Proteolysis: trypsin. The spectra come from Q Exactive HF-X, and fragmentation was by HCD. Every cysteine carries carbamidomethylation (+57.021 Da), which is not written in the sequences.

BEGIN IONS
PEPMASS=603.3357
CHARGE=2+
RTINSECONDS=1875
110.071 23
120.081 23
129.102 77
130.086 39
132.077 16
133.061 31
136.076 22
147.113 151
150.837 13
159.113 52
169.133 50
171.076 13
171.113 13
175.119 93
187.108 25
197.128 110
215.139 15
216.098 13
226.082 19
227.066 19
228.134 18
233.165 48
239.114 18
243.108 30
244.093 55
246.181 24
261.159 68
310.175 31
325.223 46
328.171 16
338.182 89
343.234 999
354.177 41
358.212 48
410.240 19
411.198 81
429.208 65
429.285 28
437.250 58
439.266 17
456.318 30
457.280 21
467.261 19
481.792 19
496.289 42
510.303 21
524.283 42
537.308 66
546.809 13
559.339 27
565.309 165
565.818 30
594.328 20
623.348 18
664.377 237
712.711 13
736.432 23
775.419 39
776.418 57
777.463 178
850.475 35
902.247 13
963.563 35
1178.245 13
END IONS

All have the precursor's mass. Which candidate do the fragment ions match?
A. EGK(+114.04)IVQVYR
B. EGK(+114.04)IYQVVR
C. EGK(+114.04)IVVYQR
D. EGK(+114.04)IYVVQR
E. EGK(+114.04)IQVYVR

A: EGK(+114.04)IVQVYR.

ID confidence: firm
Annotated peaks:
y1 175.119
y2 338.182
y3 437.250
y4 565.309
y5 664.377
y6 777.463
y7^2 510.303
b3 429.208
b3-18 411.198
b4-18 524.283
b5-18 623.348
b7-18 850.475
precursor-18^2 594.328
Y immonium 136.076